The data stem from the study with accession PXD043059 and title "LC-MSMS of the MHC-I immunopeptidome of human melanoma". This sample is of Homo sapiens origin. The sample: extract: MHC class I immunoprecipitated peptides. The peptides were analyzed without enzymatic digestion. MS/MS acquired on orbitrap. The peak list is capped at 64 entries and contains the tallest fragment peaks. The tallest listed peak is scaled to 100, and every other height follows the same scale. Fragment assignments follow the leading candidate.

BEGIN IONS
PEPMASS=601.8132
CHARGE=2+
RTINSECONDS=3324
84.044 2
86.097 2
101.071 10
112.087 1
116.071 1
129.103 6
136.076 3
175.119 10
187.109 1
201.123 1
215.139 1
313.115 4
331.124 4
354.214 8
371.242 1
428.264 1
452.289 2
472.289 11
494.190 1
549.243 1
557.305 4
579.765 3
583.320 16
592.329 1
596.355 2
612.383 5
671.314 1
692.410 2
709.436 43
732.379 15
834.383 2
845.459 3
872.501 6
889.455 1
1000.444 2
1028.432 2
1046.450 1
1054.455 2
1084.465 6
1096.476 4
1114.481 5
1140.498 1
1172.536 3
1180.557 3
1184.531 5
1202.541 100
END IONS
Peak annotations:
ion	m/z
y5+	612.38
y6+	709.44
y7+	872.50
b3+	331.12
b4+	494.19
y6-NH3+	692.41
b3-H2O+	313.12
immonium Q-NH3	84.04
immonium L/I	86.10
immonium Q	101.07
immonium R-NH3	112.09
immonium Y	136.08
Peptide: DSQYPPVQRL [90%]
Modifications: none
Calculated mass: 1201.6091 Da
Bonds covered: 3 of 9
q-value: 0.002
Organism: Homo sapiens